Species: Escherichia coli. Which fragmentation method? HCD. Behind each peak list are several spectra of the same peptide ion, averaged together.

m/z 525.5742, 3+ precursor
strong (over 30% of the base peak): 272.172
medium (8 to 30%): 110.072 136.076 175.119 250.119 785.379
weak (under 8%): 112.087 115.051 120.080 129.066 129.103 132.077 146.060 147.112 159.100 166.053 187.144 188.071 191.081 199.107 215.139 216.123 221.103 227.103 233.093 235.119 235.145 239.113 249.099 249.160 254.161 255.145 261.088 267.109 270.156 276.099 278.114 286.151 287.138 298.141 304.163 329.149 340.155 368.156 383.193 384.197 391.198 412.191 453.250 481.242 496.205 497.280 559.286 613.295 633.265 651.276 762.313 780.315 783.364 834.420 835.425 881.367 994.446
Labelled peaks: 175.119 is y1 +R; 272.172 is y2 +P; 559.286 is y5 +ATD; 785.379 is y7 +PE; 278.114 is b2 +NY; 391.198 is b3 +L; 254.161 is y2-H2O; 255.145 is y2-NH3; 261.088 is b2-NH3; 250.119 is a2; 187.144 is LT-CO internal; 199.107 is PE-CO internal; 215.139 is LT internal; 227.103 is PE internal; 235.119 is HP internal; 298.141 is PEA internal; 110.072 is imm H; 112.087 is imm R-NH3; 136.076 is imm Y
Peptide: NYLTE[Dioxidation]HPEATDPR (almost certain)
Chemical formula: C66H99N19O26